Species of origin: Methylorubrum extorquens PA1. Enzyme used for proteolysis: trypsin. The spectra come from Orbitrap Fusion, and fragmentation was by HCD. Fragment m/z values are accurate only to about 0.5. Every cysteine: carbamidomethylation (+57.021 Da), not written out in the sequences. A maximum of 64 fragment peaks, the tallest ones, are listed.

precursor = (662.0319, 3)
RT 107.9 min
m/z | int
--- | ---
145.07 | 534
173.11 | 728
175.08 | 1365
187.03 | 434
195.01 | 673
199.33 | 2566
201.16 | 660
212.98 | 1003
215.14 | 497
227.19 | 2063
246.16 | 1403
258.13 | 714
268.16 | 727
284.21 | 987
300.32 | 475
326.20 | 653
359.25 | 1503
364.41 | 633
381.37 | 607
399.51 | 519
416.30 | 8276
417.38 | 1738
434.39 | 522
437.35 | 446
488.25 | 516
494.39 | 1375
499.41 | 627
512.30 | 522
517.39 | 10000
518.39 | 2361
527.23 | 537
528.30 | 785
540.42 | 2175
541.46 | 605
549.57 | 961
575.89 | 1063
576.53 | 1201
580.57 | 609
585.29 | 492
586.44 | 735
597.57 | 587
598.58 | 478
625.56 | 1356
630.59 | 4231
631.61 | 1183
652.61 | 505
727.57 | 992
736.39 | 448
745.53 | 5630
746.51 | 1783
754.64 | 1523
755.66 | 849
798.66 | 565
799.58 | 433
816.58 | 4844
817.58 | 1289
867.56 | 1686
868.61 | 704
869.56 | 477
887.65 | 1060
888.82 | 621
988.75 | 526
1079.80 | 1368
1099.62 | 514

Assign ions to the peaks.
175.08 -> y1 +R, 246.16 -> y2 +A, 359.25 -> y3 +L, 416.30 -> y4 +G, 517.39 -> y5 +T, 630.59 -> y6 +L, 745.53 -> y7 +D, 816.58 -> y8 +A, 887.65 -> y9 +A, 988.75 -> y10 +T, 227.19 -> b2 +LL, 284.21 -> b3 +G, 381.37 -> b4 +P, 494.39 -> b5 +L, 625.56 -> b6 +M, 754.64 -> b7 +E, 867.56 -> b8 +I, 549.57 -> b10++ +ET, 727.57 -> y7-H2O, 1099.62 -> y11-H2O, 736.39 -> b7-H2O, 540.42 -> b10-H2O++, 575.89 -> b11-H2O++, 199.33 -> a2, 417.38 -> y4 13C, 518.39 -> y5 13C, 631.61 -> y6 13C, 746.51 -> y7 13C, 755.66 -> b7 13C, 817.58 -> y8 13C, 868.61 -> b8 13C, 888.82 -> y9 13C

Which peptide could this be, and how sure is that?
LLGPLMEIETAADLTGLAR
Confidence in the match: 0.99
Runners-up: none

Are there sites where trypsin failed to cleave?
The peptide contains none.

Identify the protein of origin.
Helicase (KEC54_25305, A0AAX3WGI2), residues 620 to 638; the same sequence is also encoded elsewhere (other genes: 1).

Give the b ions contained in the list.
b2, b3, b4, b5, b6, b7, b8 and b10.